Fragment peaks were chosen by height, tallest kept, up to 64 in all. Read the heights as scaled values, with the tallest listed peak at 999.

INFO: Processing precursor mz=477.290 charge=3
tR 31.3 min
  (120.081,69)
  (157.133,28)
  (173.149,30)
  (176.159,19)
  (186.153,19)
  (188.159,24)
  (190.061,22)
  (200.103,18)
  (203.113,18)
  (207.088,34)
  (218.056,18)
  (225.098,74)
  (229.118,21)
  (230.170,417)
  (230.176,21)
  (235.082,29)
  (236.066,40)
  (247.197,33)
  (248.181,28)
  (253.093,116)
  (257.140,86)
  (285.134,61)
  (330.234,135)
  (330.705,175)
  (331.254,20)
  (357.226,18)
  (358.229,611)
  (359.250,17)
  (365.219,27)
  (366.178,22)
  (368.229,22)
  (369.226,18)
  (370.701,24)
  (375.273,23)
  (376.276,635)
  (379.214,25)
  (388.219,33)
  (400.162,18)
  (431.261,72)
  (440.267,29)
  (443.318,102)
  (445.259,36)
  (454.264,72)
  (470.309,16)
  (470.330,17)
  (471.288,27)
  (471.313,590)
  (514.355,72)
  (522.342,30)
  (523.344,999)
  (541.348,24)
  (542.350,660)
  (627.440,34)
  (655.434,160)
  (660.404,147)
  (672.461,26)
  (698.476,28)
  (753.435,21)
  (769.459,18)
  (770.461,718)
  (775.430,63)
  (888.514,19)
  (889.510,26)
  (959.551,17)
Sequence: [TMT6plex]-QLALDHFK[TMT6plex]
Match confidence: 99%
Molecular formula: C61[13C]8H110N14[15N]2O16
Calculated monoisotopic mass: 1428.8495 Da
Share of listed intensity explained: 89%
Bonds covered: 7 of 7
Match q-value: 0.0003
Measured neutral mass: 1428.848 Da
Fragment annotation: 120.08 is Imm-F, 225.10 is internal DH-CO, 229.12 is internal LD, 230.17 is tag ion, 253.09 is internal DH, 257.14 is internal HF-CO, 285.13 is internal HF, 330.23 is a1, 330.71 is y3²⁺, 358.23 is b1, 359.25 is y1-NH3, 366.18 is internal LDH, 376.28 is y1, 379.21 is y4-H2O²⁺, 388.22 is y4²⁺, 400.16 is internal DHF, 443.32 is a2, 445.26 is b6-H2O²⁺, 454.26 is b6²⁺, 471.29 is p-H2O³⁺, 471.31 is b2, 514.36 is a3, 523.34 is y2, 542.35 is b3, 627.44 is a4, 655.43 is b4, 660.40 is y3, 753.44 is b5-NH3, 770.46 is b5, 775.43 is y4, 888.51 is y5, 889.51 is b6-H2O, 959.55 is y6

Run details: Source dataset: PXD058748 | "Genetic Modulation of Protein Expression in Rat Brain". Sample organism: Rattus norvegicus. Conditions of this sample: material: whole brain. The digestion used trypsin. The measurements used Orbitrap Fusion as the mass spectrometer and HCD for fragmentation.